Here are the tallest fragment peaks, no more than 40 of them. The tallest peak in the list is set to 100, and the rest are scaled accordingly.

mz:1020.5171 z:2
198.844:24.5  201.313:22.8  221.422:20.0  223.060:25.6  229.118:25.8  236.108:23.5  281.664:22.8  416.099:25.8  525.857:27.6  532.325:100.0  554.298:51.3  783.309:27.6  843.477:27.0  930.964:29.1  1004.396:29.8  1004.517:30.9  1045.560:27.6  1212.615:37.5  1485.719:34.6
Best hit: DLLNVSWLQNATMPYFK, probability 0.90
Elemental formula: C95H142N22O26S | Mass error: +0.5 ppm | Intensity explained: 24% | Bonds covered: 4 of 16 | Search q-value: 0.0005 | Protein match: U3 small nucleolar RNA-associated protein 5 (UTP5, Q04177) | Protein's organism: Saccharomyces cerevisiae | Precursor neutral mass: 2039.020 Da | Stretches of unproven order: D1-L2, L3-V5, S6-W7, L8-M13, P14-K17
Fragment matches:
y4: 554.298
y10: 1212.615
y12: 1485.719
b2: 229.118

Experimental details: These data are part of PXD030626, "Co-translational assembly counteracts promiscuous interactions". Biological source: Saccharomyces cerevisiae. Sample details: material: affinity pull-down eluate. The peptides result from digestion with trypsin. These spectra were measured on Orbitrap Fusion Lumos. The software merged each recognised isotope cluster into one peak at charge 1.